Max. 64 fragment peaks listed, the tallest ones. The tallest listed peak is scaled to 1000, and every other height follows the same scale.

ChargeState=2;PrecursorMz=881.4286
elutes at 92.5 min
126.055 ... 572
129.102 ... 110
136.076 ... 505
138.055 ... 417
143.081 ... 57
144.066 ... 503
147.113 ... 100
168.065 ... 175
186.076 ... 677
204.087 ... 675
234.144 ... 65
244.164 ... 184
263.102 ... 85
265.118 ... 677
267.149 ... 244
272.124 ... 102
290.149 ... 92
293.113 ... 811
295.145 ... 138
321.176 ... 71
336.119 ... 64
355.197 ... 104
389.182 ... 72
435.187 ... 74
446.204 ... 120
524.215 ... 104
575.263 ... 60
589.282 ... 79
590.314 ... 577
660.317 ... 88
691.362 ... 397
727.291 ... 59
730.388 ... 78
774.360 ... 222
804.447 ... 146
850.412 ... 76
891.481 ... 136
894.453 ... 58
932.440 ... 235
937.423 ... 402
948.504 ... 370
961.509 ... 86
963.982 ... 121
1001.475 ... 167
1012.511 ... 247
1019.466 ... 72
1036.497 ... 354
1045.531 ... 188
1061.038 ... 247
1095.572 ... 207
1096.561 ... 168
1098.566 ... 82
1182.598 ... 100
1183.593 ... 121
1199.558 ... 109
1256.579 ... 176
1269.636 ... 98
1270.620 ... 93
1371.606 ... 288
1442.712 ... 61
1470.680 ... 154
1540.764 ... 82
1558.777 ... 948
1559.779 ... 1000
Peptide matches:
* AAFSSFGSITPTASSK and O-linked sugar of composition HexNAc1 (+203.079 Da), position not fixed by the fragments, 0.90
Observed mass: 1760.843 Da
Annotated peaks: y1 = 147.11 | y2 = 234.14 | y3 = 321.18 | y6 = 590.31 | y7 = 691.36 | y8 = 804.45 | y9 = 891.48 | y10 = 948.50 | y11 = 1095.57 | y12 = 1182.60 | y13 = 1269.64 | b2 = 143.08 | b3 = 290.15 | y1-H2O = 129.10 | b5-H2O = 446.20 | b9-H2O = 850.41 | oxonium HexNAc fragment = 138.06 | oxonium HexNAc fragment = 144.07 | oxonium HexNAc-2H2O = 168.07 | oxonium HexNAc-H2O = 186.08 | oxonium HexNAc = 204.09 | Y0 = 1558.78 | y12 isotope = 1183.59 | Y0 isotope = 1559.78

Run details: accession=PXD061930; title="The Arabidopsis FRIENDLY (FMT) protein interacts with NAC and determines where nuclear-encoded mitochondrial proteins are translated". organism=Arabidopsis thaliana. Sample conditions: material: seedlings; time: 8 days growth, 6 h biotin labelling; medium: liquid medium; extract: streptavidin-purified biotinylated proteins, on-bead trypsin digest. The digestion used trypsin. Measured on Q Exactive Plus.